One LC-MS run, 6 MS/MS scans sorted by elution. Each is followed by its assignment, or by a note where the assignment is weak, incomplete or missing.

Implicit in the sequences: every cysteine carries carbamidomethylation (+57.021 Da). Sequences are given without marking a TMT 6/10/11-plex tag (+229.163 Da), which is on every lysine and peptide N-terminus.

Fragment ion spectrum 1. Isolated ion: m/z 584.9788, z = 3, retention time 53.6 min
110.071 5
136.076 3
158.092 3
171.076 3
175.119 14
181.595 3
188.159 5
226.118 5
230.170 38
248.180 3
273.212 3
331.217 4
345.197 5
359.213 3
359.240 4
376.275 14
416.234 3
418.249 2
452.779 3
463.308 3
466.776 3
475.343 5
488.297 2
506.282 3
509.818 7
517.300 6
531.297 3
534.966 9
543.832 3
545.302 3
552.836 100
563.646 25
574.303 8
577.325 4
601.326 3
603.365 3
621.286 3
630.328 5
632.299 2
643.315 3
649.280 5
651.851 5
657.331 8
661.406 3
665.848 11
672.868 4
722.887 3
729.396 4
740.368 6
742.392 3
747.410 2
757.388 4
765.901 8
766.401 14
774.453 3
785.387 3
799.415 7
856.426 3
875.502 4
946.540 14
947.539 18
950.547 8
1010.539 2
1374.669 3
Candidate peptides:
* DTKEEM[Oxidation]GELAR (0.75)
* anything else (0.25)
Annotated peaks: 175.119 -> y1; 359.240 -> y3; 545.302 -> y5; 345.197 -> b1; 466.776 -> b4^2; 531.297 -> b5^2; 158.092 -> y1-17; 757.388 -> y7-64; 418.249 -> a2; 563.646 -> prec-64^3; 230.170 -> cleaved tag

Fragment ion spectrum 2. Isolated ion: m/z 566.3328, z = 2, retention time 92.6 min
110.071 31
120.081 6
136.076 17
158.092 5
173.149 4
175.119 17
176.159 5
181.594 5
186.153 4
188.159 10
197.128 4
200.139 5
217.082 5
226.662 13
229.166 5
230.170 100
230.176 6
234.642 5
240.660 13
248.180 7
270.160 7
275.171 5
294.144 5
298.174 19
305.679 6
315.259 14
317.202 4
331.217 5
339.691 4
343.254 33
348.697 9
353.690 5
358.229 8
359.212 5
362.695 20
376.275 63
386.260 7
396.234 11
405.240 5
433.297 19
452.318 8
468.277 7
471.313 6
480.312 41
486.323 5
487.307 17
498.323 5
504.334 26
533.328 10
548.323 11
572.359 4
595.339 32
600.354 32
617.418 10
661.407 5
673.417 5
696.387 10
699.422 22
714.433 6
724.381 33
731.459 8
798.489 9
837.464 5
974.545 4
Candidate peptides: no reliable match

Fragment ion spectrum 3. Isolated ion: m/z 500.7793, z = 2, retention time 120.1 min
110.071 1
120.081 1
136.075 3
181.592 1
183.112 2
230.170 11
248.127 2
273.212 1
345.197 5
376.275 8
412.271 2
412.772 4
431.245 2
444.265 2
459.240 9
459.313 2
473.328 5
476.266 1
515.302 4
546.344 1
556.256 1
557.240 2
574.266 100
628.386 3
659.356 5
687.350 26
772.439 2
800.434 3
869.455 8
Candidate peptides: none found

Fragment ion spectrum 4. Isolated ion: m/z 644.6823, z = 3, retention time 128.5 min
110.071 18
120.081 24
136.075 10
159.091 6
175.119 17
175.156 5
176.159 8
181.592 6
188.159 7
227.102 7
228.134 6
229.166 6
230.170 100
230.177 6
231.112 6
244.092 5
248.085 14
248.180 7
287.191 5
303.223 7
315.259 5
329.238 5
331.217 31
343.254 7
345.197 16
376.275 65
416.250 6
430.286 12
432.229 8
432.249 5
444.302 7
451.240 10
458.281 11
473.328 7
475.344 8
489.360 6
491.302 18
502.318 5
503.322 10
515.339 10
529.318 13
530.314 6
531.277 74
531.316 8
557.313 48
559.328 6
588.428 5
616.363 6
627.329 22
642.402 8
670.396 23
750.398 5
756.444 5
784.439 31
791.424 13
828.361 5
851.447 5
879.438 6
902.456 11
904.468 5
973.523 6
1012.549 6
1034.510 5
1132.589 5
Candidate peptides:
* ASTFGGEM[Oxidation]GFNLVK (0.75)
* anything else (0.25)
Annotated peaks: 376.275 -> y1; 475.344 -> y2; 588.428 -> y3; 750.398 -> b6; 879.438 -> b7; 851.447 -> a7; 120.081 -> imm F; 230.170 -> cleaved tag

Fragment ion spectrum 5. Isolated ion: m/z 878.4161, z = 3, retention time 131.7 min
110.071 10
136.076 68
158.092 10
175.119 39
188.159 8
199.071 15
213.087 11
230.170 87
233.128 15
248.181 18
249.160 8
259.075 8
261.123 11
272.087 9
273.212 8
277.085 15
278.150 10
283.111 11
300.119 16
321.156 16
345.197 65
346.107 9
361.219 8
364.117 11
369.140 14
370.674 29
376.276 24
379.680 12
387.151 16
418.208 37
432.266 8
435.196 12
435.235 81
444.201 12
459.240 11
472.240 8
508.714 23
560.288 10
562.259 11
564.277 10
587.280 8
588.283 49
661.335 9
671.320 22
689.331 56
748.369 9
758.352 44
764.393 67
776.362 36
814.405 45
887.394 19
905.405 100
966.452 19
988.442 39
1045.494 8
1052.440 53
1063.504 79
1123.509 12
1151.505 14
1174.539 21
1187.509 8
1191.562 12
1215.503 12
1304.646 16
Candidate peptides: unknown

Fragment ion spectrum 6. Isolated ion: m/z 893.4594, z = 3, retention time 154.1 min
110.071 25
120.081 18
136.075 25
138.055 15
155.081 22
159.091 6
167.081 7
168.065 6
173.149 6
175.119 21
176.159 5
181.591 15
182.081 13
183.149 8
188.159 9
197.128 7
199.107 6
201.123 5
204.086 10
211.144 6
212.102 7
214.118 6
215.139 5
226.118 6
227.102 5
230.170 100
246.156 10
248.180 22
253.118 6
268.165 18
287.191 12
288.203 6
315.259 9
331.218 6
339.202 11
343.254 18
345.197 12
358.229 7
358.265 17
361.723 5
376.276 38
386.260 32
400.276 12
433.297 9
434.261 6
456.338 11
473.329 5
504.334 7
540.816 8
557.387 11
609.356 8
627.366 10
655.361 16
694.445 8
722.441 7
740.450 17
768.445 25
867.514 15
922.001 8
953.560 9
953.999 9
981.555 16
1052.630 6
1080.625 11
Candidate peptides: no reliable match

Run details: Organism of origin: Sus scrofa domesticus. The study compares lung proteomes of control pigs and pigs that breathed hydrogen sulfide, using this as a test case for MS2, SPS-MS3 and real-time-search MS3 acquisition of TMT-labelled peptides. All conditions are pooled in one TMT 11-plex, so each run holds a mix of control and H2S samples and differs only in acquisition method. Sample details: material: lung tissue; tmt mix: control and hydrogen sulfide inhalation lung samples; fraction: fraction 4. Protein digestion was performed with trypsin. Mass spectrometer: Orbitrap Fusion Lumos. Fragmentation method: HCD.